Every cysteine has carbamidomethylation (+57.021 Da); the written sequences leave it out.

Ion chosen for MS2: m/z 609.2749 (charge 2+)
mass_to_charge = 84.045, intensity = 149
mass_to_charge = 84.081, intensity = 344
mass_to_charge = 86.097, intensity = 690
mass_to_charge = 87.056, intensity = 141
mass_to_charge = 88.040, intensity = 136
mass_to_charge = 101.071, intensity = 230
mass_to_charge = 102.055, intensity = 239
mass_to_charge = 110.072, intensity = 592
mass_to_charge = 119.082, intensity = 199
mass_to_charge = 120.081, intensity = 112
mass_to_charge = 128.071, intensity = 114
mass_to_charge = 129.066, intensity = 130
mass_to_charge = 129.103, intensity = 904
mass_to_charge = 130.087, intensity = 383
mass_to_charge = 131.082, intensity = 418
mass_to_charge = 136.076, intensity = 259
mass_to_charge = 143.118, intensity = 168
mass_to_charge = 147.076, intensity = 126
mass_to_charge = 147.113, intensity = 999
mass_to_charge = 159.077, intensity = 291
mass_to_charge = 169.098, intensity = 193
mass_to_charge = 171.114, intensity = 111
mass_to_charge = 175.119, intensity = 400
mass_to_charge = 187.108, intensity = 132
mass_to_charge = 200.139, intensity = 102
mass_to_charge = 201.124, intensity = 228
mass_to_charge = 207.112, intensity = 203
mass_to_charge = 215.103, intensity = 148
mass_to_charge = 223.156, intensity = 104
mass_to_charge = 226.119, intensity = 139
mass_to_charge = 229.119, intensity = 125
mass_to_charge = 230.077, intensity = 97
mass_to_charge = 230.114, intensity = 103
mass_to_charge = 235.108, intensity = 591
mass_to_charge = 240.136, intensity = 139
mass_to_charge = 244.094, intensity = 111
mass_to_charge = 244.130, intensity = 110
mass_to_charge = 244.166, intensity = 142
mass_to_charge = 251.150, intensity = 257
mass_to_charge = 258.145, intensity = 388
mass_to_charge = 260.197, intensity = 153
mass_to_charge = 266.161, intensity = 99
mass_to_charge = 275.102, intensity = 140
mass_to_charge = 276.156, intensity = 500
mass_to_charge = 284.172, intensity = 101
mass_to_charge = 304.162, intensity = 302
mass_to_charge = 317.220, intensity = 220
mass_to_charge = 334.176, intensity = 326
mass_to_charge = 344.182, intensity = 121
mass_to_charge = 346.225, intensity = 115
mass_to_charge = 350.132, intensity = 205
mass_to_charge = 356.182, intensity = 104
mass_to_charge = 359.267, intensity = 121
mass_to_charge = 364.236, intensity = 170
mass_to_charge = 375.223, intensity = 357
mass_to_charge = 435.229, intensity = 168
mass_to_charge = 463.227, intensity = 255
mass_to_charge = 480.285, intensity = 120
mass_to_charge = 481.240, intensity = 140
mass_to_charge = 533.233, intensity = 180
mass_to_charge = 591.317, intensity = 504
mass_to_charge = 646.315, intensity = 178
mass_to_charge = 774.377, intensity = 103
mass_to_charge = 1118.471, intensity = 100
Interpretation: VDNDQLNDER (high, 90%)
Mods: none
Chemical formula: C47H76N16O22
Monoisotopic mass: 1216.5320 Da
Bond coverage: 7 of 9
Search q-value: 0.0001
Species: Caenorhabditis elegans
Assigned peaks: imm(E-H2O) 84.05; imm(L/I) 86.10; imm(N) 87.06; imm(D) 88.04; imm(Q) 101.07; imm(E) 102.06; y1 175.12; a2 187.11; b2 215.10; y2 304.16; y4 533.23; y5 646.32; y6 774.38; y9 1118.47

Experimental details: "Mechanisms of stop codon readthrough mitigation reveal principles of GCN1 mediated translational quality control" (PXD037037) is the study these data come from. Species in the dataset: Caenorhabditis elegans and Homo sapiens. The enzyme used for digestion was trypsin. Spectra were acquired by HCD fragmentation; the instrument was Q Exactive HF.